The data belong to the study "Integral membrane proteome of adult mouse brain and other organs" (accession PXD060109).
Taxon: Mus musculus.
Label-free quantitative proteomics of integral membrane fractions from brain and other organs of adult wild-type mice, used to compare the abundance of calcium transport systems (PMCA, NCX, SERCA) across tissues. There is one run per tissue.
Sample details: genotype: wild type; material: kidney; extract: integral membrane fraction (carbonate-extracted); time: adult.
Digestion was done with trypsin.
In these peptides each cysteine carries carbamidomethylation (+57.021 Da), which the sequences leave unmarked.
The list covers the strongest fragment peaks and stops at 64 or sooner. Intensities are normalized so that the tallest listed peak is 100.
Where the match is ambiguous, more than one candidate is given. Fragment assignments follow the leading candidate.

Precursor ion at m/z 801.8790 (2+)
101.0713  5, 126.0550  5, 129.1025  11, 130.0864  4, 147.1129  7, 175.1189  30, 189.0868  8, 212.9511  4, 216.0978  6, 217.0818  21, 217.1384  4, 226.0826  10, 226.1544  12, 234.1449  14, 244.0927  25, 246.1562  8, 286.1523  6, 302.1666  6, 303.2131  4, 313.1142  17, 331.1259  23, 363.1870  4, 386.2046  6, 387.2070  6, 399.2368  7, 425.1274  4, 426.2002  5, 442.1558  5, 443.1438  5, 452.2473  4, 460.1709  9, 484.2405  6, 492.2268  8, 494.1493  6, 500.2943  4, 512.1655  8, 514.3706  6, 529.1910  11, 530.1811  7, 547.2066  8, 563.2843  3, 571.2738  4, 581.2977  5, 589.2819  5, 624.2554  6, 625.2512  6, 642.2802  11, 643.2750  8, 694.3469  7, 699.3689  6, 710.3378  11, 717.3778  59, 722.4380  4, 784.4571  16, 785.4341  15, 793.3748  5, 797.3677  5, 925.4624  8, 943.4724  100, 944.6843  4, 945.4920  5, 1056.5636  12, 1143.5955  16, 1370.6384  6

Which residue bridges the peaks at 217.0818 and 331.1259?
The gap comes to 114.0441. The residue that fits is asparagine (N), residue mass 114.0429.

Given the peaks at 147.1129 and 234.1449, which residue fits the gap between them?
The observed gap, 87.0320, agrees with the residue mass of serine (S), 87.0320.

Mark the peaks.
129.1025 (y(1)-H2O) | 130.0864 (y(1)-NH3) | 147.1129 (y(1)) | 189.0868 (a(2)) | 216.0978 (internal EN-CO) | 217.0818 (b(2)) | 226.0826 (internal EN-H2O) | 226.1544 (internal PK) | 234.1449 (y(2)) | 244.0927 (internal EN) | 313.1142 (b(3)-H2O) | 331.1259 (b(3)) | 363.1870 (y(3)) | 442.1558 (b(4)-H2O) | 443.1438 (b(4)-NH3) | 452.2473 (internal PEPK) | 460.1709 (b(4)) | 484.2405 (internal EPKE) | 492.2268 (y(4)) | 529.1910 (b(5)-H2O) | 530.1811 (b(5)-NH3) | 547.2066 (b(5)) | 571.2738 (internal PKEES) | 642.2802 (b(6)-H2O) | 699.3689 (y(6)-H2O) | 710.3378 (internal PEPKEE) | 717.3778 (y(6)) | 793.3748 (parent-NH3^2) | 925.4624 (y(8)-H2O) | 943.4724 (y(8)) | 1056.5636 (y(9)) | 1143.5955 (y(10))

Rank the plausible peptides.
* SENESLPEPKEESK: 99%

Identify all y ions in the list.
y1, y2, y3, y4, y6, y8, y9 and y10.